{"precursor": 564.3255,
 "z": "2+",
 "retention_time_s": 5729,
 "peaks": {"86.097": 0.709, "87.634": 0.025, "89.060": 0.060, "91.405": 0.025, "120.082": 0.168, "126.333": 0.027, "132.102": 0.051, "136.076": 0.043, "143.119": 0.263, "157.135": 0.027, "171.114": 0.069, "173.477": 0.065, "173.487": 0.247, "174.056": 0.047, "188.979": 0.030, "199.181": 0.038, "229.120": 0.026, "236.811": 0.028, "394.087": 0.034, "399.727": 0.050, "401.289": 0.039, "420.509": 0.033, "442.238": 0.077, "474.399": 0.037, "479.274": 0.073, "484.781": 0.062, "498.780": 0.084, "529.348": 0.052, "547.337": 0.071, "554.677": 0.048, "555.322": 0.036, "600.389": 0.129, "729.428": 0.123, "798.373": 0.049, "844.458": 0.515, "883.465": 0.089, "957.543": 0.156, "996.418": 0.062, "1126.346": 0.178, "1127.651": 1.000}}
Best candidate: GLLDEAQRLL
Estimated confidence: 99%
Mods: none | Theoretical neutral mass: 1126.6346 Da | Precursor error: +1.6 ppm | Intensity explained: 71% | Backbone bonds with an ion: 8 of 9 | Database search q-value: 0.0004
Matched peaks: 86.097 = immonium L/I; 132.102 = y1; 143.119 = a2; 171.114 = b2; 229.120 = LD internal; 401.289 = y3; 442.238 = b8^2+; 479.274 = y8^2+; 498.780 = b9^2+; 529.348 = y4; 555.322 = p-18^2+; 600.389 = y5; 729.428 = y6; 844.458 = y7; 883.465 = b8; 957.543 = y8; 1127.651 = p

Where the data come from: Biological source: Homo sapiens. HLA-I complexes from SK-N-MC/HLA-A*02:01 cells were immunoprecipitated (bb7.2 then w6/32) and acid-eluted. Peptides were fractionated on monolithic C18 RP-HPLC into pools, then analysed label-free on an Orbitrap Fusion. Recorded for this sample: run type: fraction series; strain: SK-N-MC expressing HLA-A*02:01; material: cells; health: Ewing sarcoma; treatment: untreated; extract: HLA class I peptides (bb7.2 immunoprecipitation); fraction: 5. Was there a digestion step? No, the peptides were measured without protease treatment. Instrument: Orbitrap Fusion.